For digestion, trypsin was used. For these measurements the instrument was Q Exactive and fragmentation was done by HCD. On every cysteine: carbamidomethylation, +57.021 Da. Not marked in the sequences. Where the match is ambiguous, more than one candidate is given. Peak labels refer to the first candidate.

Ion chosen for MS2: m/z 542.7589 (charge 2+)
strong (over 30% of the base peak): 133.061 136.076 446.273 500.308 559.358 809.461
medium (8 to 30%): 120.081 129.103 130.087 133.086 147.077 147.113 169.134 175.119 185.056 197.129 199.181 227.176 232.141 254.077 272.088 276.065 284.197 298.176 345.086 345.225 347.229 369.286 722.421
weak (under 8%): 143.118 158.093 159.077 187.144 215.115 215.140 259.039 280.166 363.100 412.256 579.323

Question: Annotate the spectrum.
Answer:
Y immonium: 136.076
y1-NH3: 158.093
y1: 175.119
y2-NH3: 215.115
y2: 232.141
b2: 276.065
b3-H2O: 345.086
y3: 345.225
b3: 363.100
y4: 446.273
y5: 559.358
y6: 722.421
y7: 809.461

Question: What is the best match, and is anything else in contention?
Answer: DCSYITIGR (confidence 99%)

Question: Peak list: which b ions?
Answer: b2 and b3.

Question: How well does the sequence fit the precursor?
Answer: Calculated m/z 542.7582 implies an error of +1.2 ppm.